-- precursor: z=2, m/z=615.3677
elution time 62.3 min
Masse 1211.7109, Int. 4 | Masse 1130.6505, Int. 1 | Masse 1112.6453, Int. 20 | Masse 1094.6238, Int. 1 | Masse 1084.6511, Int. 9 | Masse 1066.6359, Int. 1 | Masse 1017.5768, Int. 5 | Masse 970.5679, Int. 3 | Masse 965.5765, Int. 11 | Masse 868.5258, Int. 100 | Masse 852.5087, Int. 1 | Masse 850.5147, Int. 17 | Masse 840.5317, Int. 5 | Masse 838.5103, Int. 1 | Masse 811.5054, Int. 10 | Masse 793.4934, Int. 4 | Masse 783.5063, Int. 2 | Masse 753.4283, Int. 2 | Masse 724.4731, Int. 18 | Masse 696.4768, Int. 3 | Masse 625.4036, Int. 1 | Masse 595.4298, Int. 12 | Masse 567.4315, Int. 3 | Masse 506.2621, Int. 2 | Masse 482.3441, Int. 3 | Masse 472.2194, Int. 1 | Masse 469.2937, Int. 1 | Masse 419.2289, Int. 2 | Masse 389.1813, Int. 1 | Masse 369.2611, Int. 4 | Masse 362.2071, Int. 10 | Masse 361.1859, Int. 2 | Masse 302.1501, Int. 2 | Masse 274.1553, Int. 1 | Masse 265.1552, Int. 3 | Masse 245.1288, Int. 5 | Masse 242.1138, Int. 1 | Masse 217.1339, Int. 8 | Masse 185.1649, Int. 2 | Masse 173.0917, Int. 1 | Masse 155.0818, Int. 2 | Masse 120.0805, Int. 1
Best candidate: VLRILESGPFV, probability 99%
Calculated mass: 1228.7180 Da
Bonds covered: 10 of 10
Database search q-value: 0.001
From protein: Serotransferrin (TF, Q29443)
Location: 45-55
Taxon: Bos taurus
Precursor neutral mass: 1228.721 Da
Fragment assignments: {"868.5258": "b_8+", "1112.6453": "b_10+", "724.4731": "b_6+", "850.5147": "b_8-H2O+", "595.4298": "b_5+", "965.5765": "b_9+", "811.5054": "b_7+", "362.2071": "y_3+", "1084.6511": "a_10+", "217.1339": "internal PF-CO", "245.1288": "internal PF", "840.5317": "a_8+", "1017.5768": "y_9+", "793.4934": "b_7-H2O+", "369.2611": "b_3+", "265.1552": "y_2+", "567.4315": "a_5+", "482.3441": "b_4+", "696.4768": "a_6+", "419.2289": "y_4+", "185.1649": "a_2+", "302.1501": "internal GPF", "155.0818": "internal GP", "783.5063": "a_7+", "506.2621": "y_5+", "120.0805": "immonium F", "1130.6505": "y_10+", "389.1813": "internal SGPF", "242.1138": "internal SGP"}

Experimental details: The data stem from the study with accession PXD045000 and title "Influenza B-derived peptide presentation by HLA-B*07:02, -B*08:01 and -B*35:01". Biological source: Homo sapiens. Sample conditions: strain: C1R.B*07:02; material: B-lymphoblastoid cells; genotype: transfected with HLA-B*07:02; treatment: uninfected; extract: HLA class I peptides immunopurified with W6/32 antibody; fraction: pool 5. No enzymatic digestion preceded the measurement of these peptides. Source instrument: Q Exactive.